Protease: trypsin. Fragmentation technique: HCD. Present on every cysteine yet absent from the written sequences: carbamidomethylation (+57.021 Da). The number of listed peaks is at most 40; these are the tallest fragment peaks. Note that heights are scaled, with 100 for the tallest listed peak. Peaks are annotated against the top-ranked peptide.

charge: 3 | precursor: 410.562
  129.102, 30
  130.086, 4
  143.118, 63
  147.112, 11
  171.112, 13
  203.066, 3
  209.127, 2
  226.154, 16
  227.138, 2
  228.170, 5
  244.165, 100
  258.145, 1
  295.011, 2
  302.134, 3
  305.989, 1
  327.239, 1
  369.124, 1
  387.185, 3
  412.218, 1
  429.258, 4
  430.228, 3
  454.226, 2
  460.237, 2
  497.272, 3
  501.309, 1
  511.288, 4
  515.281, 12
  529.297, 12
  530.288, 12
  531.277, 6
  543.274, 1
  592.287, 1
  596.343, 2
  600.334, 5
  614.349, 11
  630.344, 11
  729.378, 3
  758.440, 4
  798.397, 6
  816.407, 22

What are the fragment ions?
y1 +K 147.11, y2 +P 244.17, y4 +TD 460.24, y5 +A 531.28, y6 +V 630.34, y7 +K 758.44, y8++ +V 429.26, y10++ +SD 530.29, b2 +GL 171.11, b3 +S 258.15, b6 +DVK 600.33, y1-H2O 129.10, y1-NH3 130.09, y2-H2O 226.15, y2-NH3 227.14, b5-H2O 454.23, a2 143.12, internal SD 203.07, internal VK 228.17, internal SDV 302.13, internal VKV 327.24, internal VATD 387.19, internal SDVK 430.23

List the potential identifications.
#1 GLSDVKVATDPK (secure)

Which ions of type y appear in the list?
y1, y2, y4, y5, y6, y7, y8 and y10.

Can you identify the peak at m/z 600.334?
For m/z 600.334, the assignment is b6: the first 6 residues (GLSDVK), charge 1+.